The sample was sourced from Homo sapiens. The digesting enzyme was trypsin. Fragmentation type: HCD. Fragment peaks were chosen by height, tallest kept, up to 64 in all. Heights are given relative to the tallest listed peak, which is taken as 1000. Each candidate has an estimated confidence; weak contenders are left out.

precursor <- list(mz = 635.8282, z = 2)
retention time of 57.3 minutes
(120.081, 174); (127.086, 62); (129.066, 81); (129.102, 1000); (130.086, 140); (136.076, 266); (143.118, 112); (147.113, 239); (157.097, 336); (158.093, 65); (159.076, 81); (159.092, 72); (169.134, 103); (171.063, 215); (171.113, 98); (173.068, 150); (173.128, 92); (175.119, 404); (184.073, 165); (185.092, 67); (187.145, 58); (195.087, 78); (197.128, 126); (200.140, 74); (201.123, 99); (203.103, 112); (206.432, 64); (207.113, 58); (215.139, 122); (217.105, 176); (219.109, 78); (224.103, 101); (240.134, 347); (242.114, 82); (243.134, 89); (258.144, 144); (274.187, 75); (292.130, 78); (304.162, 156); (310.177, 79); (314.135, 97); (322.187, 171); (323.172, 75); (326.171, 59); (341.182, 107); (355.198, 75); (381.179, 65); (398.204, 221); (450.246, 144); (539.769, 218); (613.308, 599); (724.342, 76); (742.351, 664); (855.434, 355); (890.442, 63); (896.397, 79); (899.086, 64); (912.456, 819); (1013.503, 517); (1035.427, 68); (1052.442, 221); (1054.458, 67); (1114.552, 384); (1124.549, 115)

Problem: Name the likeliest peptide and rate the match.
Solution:
1) (+43.01)-LTTGLEYQFR (confidence 99%)

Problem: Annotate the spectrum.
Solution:
175.119: y1
322.187: y2
450.246: y3
613.308: y4
742.351: y5
855.434: y6
912.456: y7
1013.503: y8
1114.552: y9
157.097: b1
258.144: b2
158.093: y1-NH3
724.342: y5-H2O
240.134: b2-H2O
341.182: b3-H2O
398.204: b4-H2O
129.102: a1
143.118: int(GL-CO)
159.076: int(TG)
171.113: int(GL)
185.092: int(TT-H2O)
203.103: int(TT)
215.139: int(LE-CO)
243.134: int(LE)
292.130: int(YQ)
120.081: immonium F
136.076: immonium Y

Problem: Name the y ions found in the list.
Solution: y1, y2, y3, y4, y5, y6, y7, y8 and y9.

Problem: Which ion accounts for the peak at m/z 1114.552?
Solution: The signal at m/z 1114.552 is annotated y9: the last 9 residues (TTGLEYQFR), charge 1+.